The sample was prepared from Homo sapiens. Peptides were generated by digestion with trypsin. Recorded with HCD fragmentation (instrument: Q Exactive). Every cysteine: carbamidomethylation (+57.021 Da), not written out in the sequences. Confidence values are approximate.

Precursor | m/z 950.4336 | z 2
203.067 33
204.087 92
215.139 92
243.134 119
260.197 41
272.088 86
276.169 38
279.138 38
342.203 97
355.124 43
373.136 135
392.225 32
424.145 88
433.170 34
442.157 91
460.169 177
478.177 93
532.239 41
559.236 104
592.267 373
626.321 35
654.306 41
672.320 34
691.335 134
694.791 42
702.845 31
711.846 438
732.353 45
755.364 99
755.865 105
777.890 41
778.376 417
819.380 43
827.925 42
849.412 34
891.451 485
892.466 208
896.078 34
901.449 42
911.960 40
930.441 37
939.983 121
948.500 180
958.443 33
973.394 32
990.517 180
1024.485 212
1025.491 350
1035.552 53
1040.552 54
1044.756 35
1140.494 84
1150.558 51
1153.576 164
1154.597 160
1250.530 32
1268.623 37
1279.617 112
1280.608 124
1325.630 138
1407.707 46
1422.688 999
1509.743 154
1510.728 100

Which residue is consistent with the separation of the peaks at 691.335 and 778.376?
Observed difference: 87.041. Matching residue: serine (S). Residue mass: 87.032.

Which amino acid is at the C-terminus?
R, arginine.

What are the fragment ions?
y5	592.267
y6	691.335
y7	778.376
y8	891.451
y9	990.517
y10	1153.576
y11	1268.623
y12	1325.630
y13	1422.688
y13²⁺	711.846
y14²⁺	755.364
y16²⁺	849.412
b2	203.067
b5	478.177
y12-H2O²⁺	654.306
y13-H2O²⁺	702.845
b3-H2O	272.088
b4-H2O	373.136
b5-H2O	460.169
internal PGDY	433.170
internal PGDYV	532.239
y14²⁺ M+1	755.865

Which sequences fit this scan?
DSSTSPGDYVLSVSENSR (99%)

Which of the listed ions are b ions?
b2 and b5.

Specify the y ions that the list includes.
y5, y6, y7, y8, y9, y10, y11, y12, y13, y14 and y16.

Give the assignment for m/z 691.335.
m/z 691.335: y6, the last 6 residues (VSENSR), charge 1+.